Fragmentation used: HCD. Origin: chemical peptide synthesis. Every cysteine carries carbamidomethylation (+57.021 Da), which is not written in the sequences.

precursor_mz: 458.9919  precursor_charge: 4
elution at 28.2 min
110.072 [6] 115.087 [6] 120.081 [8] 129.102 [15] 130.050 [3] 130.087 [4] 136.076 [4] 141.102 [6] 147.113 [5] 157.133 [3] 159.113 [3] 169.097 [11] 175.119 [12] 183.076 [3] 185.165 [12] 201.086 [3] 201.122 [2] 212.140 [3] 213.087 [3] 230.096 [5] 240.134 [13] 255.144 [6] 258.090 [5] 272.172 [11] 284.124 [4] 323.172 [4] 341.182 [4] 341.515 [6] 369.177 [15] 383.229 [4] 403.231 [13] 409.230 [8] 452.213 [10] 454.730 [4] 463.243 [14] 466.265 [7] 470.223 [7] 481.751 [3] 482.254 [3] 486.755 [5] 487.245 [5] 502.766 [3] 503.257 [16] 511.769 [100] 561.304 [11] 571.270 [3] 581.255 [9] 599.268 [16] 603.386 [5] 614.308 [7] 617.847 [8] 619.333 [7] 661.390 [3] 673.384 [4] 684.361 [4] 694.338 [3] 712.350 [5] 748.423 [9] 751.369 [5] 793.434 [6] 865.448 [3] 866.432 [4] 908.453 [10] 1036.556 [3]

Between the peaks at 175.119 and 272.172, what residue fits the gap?
The residue matching the gap of 97.053 is proline (P), residue mass 97.053.

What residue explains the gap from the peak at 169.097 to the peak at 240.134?
The match is alanine (A): gap 71.037, residue mass 71.037.

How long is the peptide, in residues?
A total of 16 residues.

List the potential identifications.
PAAETELVPCSLRHPR [confident, 99%]

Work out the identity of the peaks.
y1 175.119
y2 272.172
y3 409.230
y6(2+) 383.229
y7(2+) 463.243
y8(2+) 511.769
y8(3+) 341.515
y9(2+) 561.304
y10(2+) 617.847
b2 169.097
b3 240.134
b4 369.177
b5 470.223
b6 599.268
b7 712.350
y2-NH3 255.144
y5-NH3 661.390
y6-NH3 748.423
y7-NH3 908.453
y8-H2O(2+) 502.766
y8-NH3(2+) 503.257
b5-H2O 452.213
b6-H2O 581.255
b7-H2O 694.338
a2 141.102
a3 212.140
a4 341.182
a6 571.270
a7 684.361
p-NH3(4+) 454.730
int AE-H2O 183.076
int AE 201.086
int SL 201.122
int PC-CO 230.096
int PC 258.090
int PCSLR 614.308
int PCSLRH 751.369
imm(H) 110.072

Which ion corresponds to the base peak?
The ion y8(2+) accounts for m/z 511.769: the last 8 residues (PCSLRHPR), charge 2+.

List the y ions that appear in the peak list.
y1, y2, y3, y6, y7, y8, y9 and y10.

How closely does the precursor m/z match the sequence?
m/z (calc) = 458.9914; error = +1.2 ppm.

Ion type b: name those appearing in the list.
b2, b3, b4, b5, b6 and b7.